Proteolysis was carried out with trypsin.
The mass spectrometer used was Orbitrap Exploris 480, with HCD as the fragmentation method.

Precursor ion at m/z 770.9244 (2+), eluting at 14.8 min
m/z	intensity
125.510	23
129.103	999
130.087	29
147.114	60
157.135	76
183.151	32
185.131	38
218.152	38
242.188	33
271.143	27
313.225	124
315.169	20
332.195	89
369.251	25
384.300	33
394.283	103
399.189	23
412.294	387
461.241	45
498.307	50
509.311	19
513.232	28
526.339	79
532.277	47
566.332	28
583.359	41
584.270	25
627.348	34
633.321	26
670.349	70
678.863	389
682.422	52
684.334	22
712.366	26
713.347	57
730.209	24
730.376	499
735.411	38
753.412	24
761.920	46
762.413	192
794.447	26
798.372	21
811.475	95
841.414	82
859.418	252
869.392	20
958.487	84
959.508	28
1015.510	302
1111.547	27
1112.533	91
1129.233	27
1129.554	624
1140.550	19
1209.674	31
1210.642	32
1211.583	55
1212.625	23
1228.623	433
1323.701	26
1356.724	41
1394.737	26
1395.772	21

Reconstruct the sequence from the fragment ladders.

The neutral mass calculated from the precursor m/z 770.9244 and charge 2+ is 1539.834 Da.

y ladder as read from the C-terminus, with water plus a proton (19.018) as the base:
y1 147.114: +128.096 = K
y2 218.152: +71.038 = A
y3 332.195: +114.043 = N
y4 461.241: +129.046 = E
y5 532.277: +71.036 = A
y6 633.321: +101.044 = T
y7 730.376: +97.055 = P
y8 859.418: +129.042 = E
y9 958.487: +99.069 = V
y10 1015.510: +57.023 = G
y11 1129.554: +114.044 = N
y12 1228.623: +99.069 = V
y13 1356.724: +128.101 = K
Last y -> MH+ (whole peptide): 184.12 = maybe A + L/I; order not shown

Series: b; read from: N-terminus; start: a proton (1.007):
b2 185.131: +184.124 = maybe A + L/I; order not shown
b3 313.225: +128.094 = K
b4 412.294: +99.069 = V
b5 526.339: +114.045 = N
b6 583.359: +57.020 = G
b7 682.422: +99.063 = V
b8 811.475: +129.053 = E
b 1323.701: +512.226 = unidentified residues
b 1394.737: +71.036 = A
Remainder from the last b ion to MH+ minus water: 128.09 = K

Reading, N- to C-terminus: {184.124}KVNGVEPTAENAK (unresolved stretches are given as masses).

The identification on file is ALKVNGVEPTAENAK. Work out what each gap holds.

AL accounts for the 184.124 gap (calc. 184.121).
Its calculated mass is 1539.826 Da, and the precursor gives 1539.834.

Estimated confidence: high, 99%
Peaks accounted for: 129.103 y(1)-H2O; 1129.554 y(11); 730.376 y(7); 1228.623 y(12); 678.863 y(13)++; 412.294 b(4); 1015.510 y(10); 859.418 y(8); 762.413 precursor-NH3++; 313.225 b(3); 394.283 b(4)-H2O; 811.475 b(8); 1112.533 y(11)-NH3; 332.195 y(3); 958.487 y(9); 841.414 y(8)-H2O; 526.339 b(5); 157.135 a(2); 670.349 y(13)-NH3++; 147.114 y(1); 713.347 y(7)-NH3; 1211.583 y(12)-NH3; 682.422 b(7); 532.277 y(5); 761.920 precursor-H2O++; 461.241 y(4); 1356.724 y(13); 583.359 b(6); 185.131 b(2); 218.152 y(2); 735.411 y(14)++; 384.300 a(4); 242.188 int LK; 130.087 y(1)-NH3; 513.232 int PTAEN; 566.332 b(6)-NH3; 271.143 int VNG; 1111.547 y(11)-H2O; 633.321 y(6); 794.447 b(8)-NH3; 712.366 y(7)-H2O; 1323.701 b(13); 1394.737 b(14); 584.270 int PTAENA; 399.189 int EPTA; 315.169 y(3)-NH3; 509.311 b(5)-NH3